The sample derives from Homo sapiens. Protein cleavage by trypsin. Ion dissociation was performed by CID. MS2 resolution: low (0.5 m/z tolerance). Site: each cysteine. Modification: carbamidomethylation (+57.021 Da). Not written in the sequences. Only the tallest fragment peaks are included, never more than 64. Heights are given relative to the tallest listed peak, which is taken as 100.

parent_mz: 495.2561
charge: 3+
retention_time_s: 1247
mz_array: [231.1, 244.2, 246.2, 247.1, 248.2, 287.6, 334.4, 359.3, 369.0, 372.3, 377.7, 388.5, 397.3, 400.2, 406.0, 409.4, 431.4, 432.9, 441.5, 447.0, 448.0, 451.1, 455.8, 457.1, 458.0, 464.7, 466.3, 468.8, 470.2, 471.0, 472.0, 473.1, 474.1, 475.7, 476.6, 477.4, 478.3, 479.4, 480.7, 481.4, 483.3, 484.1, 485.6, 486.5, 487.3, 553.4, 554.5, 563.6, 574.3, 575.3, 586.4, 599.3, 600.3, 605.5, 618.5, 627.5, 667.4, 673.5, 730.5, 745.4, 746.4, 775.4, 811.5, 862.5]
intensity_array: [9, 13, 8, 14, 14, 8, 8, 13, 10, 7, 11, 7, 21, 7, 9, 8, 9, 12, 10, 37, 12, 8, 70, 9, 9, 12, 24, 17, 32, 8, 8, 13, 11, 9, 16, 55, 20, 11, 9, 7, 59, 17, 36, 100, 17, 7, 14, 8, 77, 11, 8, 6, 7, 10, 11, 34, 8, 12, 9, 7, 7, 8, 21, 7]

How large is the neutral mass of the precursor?
Taking the proton mass 1.00728 off the m/z and then multiplying by 3 gives 1482.746 Da.

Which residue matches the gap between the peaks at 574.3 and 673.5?
For a gap of 99.2, the match is valine (V), with residue mass 99.1.

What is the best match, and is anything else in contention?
{"RDPALNSGVSQKPD": 0.99}

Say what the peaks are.
231.1	y2+
359.3	y3+
487.3	y4+
574.3	y5+
673.5	y6+
730.5	y7+
409.4	y8++
466.3	y9++
553.4	b5+
667.4	b6+
334.4	b6++
377.7	b7++
811.5	b8+
455.8	b9++
563.6	b11++
627.5	b12++
447.0	b9-H2O++
554.5	b11-H2O++
618.5	b12-H2O++
244.2	a2+ or y4++
575.3	y5+ isotope